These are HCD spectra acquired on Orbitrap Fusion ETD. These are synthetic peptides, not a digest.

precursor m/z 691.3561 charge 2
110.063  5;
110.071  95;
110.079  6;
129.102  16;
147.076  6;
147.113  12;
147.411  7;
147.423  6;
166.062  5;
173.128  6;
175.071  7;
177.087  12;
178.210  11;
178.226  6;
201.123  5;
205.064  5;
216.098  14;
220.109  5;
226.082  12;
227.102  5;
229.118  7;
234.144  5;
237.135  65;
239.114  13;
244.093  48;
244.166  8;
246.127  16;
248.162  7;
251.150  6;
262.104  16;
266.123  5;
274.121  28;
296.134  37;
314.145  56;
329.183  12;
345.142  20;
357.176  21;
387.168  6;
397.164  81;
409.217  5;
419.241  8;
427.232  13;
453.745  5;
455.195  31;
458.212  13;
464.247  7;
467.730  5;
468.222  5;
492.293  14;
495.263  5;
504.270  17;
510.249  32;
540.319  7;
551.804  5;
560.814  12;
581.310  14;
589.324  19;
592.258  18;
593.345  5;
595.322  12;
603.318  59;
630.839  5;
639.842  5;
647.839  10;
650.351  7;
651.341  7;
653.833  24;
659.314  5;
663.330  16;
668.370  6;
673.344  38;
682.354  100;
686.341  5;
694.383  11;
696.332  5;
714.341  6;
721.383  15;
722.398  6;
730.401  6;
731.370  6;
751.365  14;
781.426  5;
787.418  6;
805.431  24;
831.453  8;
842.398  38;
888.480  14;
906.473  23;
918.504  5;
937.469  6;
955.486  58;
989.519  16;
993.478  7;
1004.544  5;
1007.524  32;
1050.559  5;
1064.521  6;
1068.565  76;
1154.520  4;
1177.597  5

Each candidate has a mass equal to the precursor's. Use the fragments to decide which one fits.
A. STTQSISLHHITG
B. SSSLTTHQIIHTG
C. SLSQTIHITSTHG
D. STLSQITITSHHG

The answer is SSSLTTHQIIHTG, option B. Matching the b and y ions to the spectrum gives 6 for A, 20 for B, 5 for C and 5 for D.

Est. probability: 99%
Annotation: 177.087 -> y2+ | 314.145 -> y3+ | 427.232 -> y4+ | 540.319 -> y5+ | 668.370 -> y6+ | 805.431 -> y7+ | 906.473 -> y8+ | 453.745 -> y8++ | 1007.524 -> y9+ | 504.270 -> y9++ | 560.814 -> y10++ | 647.839 -> y12++ | 175.071 -> b2+ | 262.104 -> b3+ | 714.341 -> b7+ | 842.398 -> b8+ | 955.486 -> b9+ | 1068.565 -> b10+ | 603.318 -> b11++ | 653.833 -> b12++ | 296.134 -> y3-H2O+ | 409.217 -> y4-H2O+ | 651.341 -> y6-NH3+ | 787.418 -> y7-H2O+ | 888.480 -> y8-H2O+ | 989.519 -> y9-H2O+ | 495.263 -> y9-H2O++ | 551.804 -> y10-H2O++ | 595.322 -> y11-H2O++ | 244.093 -> b3-H2O+ | 357.176 -> b4-H2O+ | 696.332 -> b7-H2O+ | 937.469 -> b9-H2O+ | 1050.559 -> b10-H2O+ | 147.076 -> a2+ | 686.341 -> a7+ | 682.354 -> precursor-H2O++ | 173.128 -> internal SL-CO | 201.123 -> internal SL | 239.114 -> internal TH | 251.150 -> internal IH | 266.123 -> internal HQ | 468.222 -> internal TTHQ | 492.293 -> internal HQII | 110.071 -> immonium H